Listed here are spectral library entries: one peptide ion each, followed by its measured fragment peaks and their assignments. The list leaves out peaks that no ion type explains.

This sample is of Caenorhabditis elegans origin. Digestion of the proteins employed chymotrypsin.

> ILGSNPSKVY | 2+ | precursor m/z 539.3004
(136.076 8) = imm. Y
(171.113 5) = LG internal
(182.081 20) = y1
(185.092 6) = PS internal
(199.181 100) = a2
(212.103 5) = NP internal
(216.134 13) = SK internal
(227.176 31) = b2
(259.104 9) = GSN internal
(281.150 7) = y2
(284.197 8) = b3
(295.177 6) = PSK-H2O internal
(313.187 73) = PSK internal
(356.157 4) = GSNP internal
(372.189 5) = LGSN internal
(409.245 12) = y3
(412.256 32) = PSKV internal
(427.231 8) = NPSK internal
(440.251 4) = b9-NH3(2+)
(593.330 43) = y5
(707.372 5) = y6
(833.415 5) = y8-H2O
(851.427 34) = y8
(964.510 12) = y9
How sure: high, 99%

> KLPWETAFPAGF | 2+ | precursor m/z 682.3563
(120.081 67) = imm. F
(141.102 41) = PA-CO internal
(159.092 10) = imm. W
(166.087 89) = y1
(169.097 72) = PA internal
(223.108 62) = y2
(226.119 47) = PAG internal
(242.187 9) = b2
(256.145 23) = PW-CO internal
(284.140 48) = PW internal
(294.145 15) = y3
(391.198 100) = y4
(413.183 70) = PWE internal
(514.230 28) = PWET internal
(538.267 15) = y5
(585.268 54) = PWETA internal
(732.336 64) = PWETAF internal
(737.399 10) = b6-H2O
(798.451 14) = a7
(826.446 41) = b7
(945.519 31) = a8
(955.504 18) = b8-H2O
(973.515 87) = b8
(1141.605 9) = b10
How sure: high, 99%

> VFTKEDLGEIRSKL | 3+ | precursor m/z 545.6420
(212.140 8) = TK-H2O internal
(219.150 69) = a2
(221.129 8) = FT-CO internal
(230.150 27) = TK internal
(247.145 25) = b2
(249.124 6) = FT internal
(359.193 7) = TKE internal
(373.173 7) = KED internal
(474.221 13) = TKED internal
(485.321 11) = y4-H2O
(503.332 20) = y4
(616.416 48) = y5
(720.358 13) = b6
(745.459 16) = y6
(784.469 16) = y7-H2O
(802.480 100) = y7
(915.565 49) = y8
(1030.592 48) = y9
(1141.624 18) = y10-H2O
(1159.635 76) = y10
(1270.707 10) = y11-NH3
(1287.731 60) = y11
(1370.769 11) = y12-H2O
(1388.779 60) = y12
(1503.822 7) = b13
(1517.837 11) = y13-H2O
(1535.848 40) = y13
How sure: high, 99%

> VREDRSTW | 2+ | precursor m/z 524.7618
(159.092 45) = imm. W
(205.097 60) = y1
(239.150 66) = b2-NH3
(500.247 75) = b4
(549.278 56) = y4
(639.321 41) = b5-NH3
(664.305 33) = y5
(715.386 26) = a6
(726.352 45) = b6-NH3
(743.382 24) = b6
(793.346 100) = y6
(816.435 21) = a7
(827.400 58) = b7-NH3
(844.424 26) = b7
(932.422 68) = y7-NH3
How sure: high, 99%

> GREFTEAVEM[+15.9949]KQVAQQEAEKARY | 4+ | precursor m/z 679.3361
(200.103 12) = AQ internal
(228.135 13) = QV internal
(269.161 16) = y4(2+)
(409.220 19) = y3
(537.317 36) = y4
(591.288 17) = b5
(666.359 40) = y5
(692.339 13) = a6
(720.334 71) = b6
(737.397 77) = y6
(763.378 14) = a7
(791.370 100) = b7
(862.444 32) = a8
(866.441 54) = y7
(890.441 52) = b8
(977.473 13) = y8-NH3
(991.492 21) = a9
(994.500 33) = y8
(1019.483 52) = b9
(1122.553 19) = y9
(1166.519 13) = b10
(1193.592 45) = y10
(1292.663 16) = y11
(1402.712 14) = y12-H2O
(1420.728 16) = y12
(1548.819 42) = y13
How sure: high, 98%